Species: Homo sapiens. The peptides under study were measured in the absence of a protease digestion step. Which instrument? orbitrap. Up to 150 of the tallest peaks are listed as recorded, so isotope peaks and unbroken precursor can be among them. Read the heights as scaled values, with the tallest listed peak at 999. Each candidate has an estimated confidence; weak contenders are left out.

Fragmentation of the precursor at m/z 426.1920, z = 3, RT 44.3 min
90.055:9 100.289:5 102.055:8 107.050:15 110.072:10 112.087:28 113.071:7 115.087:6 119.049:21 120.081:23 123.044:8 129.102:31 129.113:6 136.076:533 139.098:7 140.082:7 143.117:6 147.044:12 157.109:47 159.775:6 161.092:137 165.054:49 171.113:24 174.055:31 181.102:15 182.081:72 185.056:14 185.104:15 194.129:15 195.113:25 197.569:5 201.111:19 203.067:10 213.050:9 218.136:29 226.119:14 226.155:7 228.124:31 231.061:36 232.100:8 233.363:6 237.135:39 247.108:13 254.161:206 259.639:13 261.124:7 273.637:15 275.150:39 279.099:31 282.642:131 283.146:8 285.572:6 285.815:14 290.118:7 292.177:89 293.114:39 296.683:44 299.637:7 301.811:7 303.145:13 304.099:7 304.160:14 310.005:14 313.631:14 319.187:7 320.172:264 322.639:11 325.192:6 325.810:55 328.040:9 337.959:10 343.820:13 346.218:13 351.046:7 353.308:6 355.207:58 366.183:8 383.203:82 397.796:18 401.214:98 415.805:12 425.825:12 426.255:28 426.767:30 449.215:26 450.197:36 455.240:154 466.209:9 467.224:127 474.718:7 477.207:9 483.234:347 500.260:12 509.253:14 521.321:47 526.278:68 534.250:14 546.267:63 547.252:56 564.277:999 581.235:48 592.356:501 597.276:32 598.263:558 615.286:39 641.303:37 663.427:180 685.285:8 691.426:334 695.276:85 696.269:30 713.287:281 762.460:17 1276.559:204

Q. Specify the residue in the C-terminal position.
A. It is tyrosine (Y).

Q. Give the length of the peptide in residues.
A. It has 9 residues.

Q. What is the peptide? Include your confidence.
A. RYYDDPREY (99%)

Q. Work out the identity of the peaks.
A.
m/z 102.055: imm(E)
m/z 112.087: imm(R-NH3)
m/z 129.113: a1
m/z 136.076: imm(Y)
m/z 182.081: y1
m/z 203.067: int(DD-CO)
m/z 231.061: int(DD)
m/z 254.161: int(PR)
m/z 273.637: y4-H2O^2
m/z 279.099: int(YD)
m/z 282.642: y4^2
m/z 283.146: y4^2 isotope
m/z 292.177: a2
m/z 293.114: y2-H2O
m/z 299.637: b4^2
m/z 303.145: b2-NH3
m/z 320.172: b2
m/z 383.203: int(PRE)
m/z 449.215: y3-H2O
m/z 450.197: y3-NH3
m/z 455.240: a3
m/z 466.209: b3-NH3
m/z 467.224: y3
m/z 474.718: b7-H2O^2
m/z 483.234: b3
m/z 546.267: y4-H2O
m/z 547.252: y4-NH3
m/z 564.277: y4
m/z 581.235: b4-NH3
m/z 598.263: b4
m/z 695.276: b5-H2O
m/z 696.269: b5-NH3
m/z 713.287: b5
m/z 1276.559: p

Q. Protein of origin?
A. Msx2-interacting protein (SPEN, Q96T58), residues 672 to 680.